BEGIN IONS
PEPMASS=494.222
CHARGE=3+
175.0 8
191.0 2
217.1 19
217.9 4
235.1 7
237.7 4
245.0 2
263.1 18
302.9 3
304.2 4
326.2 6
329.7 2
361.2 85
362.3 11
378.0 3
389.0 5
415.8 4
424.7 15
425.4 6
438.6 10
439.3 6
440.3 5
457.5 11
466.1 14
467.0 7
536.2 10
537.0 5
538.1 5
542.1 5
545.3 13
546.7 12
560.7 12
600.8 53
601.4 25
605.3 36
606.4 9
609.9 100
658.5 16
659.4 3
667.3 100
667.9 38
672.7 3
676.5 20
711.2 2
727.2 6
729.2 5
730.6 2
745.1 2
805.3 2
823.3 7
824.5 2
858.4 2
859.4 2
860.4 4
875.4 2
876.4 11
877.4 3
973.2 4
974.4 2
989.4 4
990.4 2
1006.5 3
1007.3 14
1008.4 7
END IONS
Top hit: FDEQ(deam)HFAMIGER
Reliability: fairly high
Elemental formula: C65H93N17O21S | Theoretical neutral mass: 1479.6453 Da | Share of listed intensity explained: 68% | Bond coverage: 10 of 11 | Protein's organism: Bacillus subtilis | Measured neutral mass: 1479.644 Da | Stretches of unproven order: Q4-H5
Matched peaks:
| m/z | ion |
|---|---|
| 175.0 | y1 |
| 304.2 | y2 |
| 361.2 | y3 |
| 237.7 | y4++ |
| 605.3 | y5 |
| 676.5 | y6 |
| 823.3 | y7 |
| 545.3 | y9++ |
| 609.9 | y10++ |
| 667.3 | y11++ |
| 263.1 | b2 |
| 805.3 | b6 |
| 876.4 | b7 |
| 438.6 | b7++ |
| 1007.3 | b8 |
| 560.7 | b9++ |
| 536.2 | y9-H2O++ |
| 600.8 | y10-H2O++ |
| 989.4 | b8-H2O |
| 235.1 | a2 |
| 362.3 | y3 isotope |
| 606.4 | y5 isotope |
| 824.5 | y7 isotope |
| 877.4 | b7 isotope |
| 1008.4 | b8 isotope |

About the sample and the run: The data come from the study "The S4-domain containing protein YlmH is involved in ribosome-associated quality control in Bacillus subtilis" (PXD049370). Species of origin: Bacillus subtilis subsp. subtilis str. 168. Conditions of this sample: strain: 168; material: cells; medium: LB; extract: anti-FLAG affinity pull-down, in-gel tryptic digest. Proteins were proteolysed with trypsin. MS/MS acquired on Q Exactive Plus. MS2 resolution: low (0.5 m/z tolerance).